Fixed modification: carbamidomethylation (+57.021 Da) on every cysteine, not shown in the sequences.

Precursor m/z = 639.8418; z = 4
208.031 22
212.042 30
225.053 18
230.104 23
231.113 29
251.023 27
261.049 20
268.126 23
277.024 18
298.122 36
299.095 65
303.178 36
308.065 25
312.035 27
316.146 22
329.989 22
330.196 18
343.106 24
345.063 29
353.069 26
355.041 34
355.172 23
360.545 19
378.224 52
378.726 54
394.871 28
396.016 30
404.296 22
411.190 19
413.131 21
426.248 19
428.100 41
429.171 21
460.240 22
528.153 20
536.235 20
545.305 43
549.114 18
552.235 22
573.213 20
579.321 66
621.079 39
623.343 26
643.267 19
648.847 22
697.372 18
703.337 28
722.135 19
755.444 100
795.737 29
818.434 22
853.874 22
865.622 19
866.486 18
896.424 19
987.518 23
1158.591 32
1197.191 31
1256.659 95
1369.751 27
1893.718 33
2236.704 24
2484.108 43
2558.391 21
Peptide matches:
  QLDFSRAPIEVLAETMPILEQR 0.90
Modified residues: none
Molecular formula: C113H186N30O35S
Calculated mass: 2555.3418 Da
Mass error: -1.4 ppm
Protein's organism: Saccharomyces cerevisiae
Assignments: {"y_2": 303.178, "y_6++": 378.224, "y_4": 545.305, "y_6": 755.444, "y_8": 987.518, "b_11": 1256.659, "b_12": 1369.751}

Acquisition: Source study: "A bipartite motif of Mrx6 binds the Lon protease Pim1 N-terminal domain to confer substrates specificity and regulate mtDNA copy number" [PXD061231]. Species: Saccharomyces cerevisiae. Conditions of this sample: material: mitochondria. Proteolytic enzyme: trypsin. MS/MS acquired on impact II. Processing: isotope clusters collapsed and converted to charge 1; other peaks left as measured.